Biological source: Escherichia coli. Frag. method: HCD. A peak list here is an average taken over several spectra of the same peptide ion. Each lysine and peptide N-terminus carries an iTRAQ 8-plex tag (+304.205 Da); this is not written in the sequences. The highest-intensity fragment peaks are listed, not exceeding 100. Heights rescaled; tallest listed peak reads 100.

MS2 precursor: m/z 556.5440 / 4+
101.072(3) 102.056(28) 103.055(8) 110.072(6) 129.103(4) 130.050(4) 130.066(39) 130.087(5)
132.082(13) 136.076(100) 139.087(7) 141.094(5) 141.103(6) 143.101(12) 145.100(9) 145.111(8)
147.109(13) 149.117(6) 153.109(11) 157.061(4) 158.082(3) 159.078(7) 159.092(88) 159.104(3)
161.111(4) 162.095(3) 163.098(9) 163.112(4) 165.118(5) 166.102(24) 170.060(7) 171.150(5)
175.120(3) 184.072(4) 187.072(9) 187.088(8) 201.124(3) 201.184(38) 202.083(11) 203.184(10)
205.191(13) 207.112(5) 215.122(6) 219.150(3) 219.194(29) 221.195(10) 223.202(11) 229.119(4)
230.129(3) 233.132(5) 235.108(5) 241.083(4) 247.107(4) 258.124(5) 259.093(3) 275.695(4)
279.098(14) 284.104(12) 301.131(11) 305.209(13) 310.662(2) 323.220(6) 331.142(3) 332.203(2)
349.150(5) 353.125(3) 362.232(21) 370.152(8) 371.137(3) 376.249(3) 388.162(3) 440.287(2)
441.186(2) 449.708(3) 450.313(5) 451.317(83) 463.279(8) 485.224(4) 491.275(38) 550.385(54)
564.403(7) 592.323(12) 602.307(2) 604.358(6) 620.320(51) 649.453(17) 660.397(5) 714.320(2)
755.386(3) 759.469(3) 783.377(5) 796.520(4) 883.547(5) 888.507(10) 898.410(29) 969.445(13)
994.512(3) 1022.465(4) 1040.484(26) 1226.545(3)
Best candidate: GEEYDAAWNSFVVK
Match confidence: secure
Lower-ranked matches: n/a
Modifications: only the fixed ones | Share of listed intensity explained: 60% | Bonds covered: 13 of 13 | From protein: Thiol:disulfide interchange protein DsbA (dsbA, P0AEG4) | Location: 138-151
Labelled peaks:
* 102.056 = imm E
* 136.076 = imm Y
* 159.078 = internal DA-28
* 159.092 = imm W
* 184.072 = internal NS-18
* 187.072 = internal DA
* 202.083 = internal NS
* 207.112 = internal SF-28
* 230.129 = internal AW-28
* 235.108 = internal SF
* 241.083 = internal EE-18
* 258.124 = internal AW
* 259.093 = internal EE
* 275.695 = y2^2+
* 279.098 = internal YD
* 301.131 = internal WN
* 305.209 = tag ion
* 331.142 = internal NSF-18
* 349.150 = internal NSF
* 362.232 = b1
* 370.152 = internal WNS-18
* 388.162 = internal WNS
* 451.317 = y1
* 463.279 = a2
* 491.275 = b2
* 550.385 = y2
* 602.307 = b3-18
* 620.320 = b3
* 649.453 = y3
* 755.386 = a4
* 783.377 = b4
* 796.520 = y4
* 883.547 = y5
* 898.410 = b5
* 969.445 = b6
* 1022.465 = b7-18
* 1040.484 = b7
* 1226.545 = b8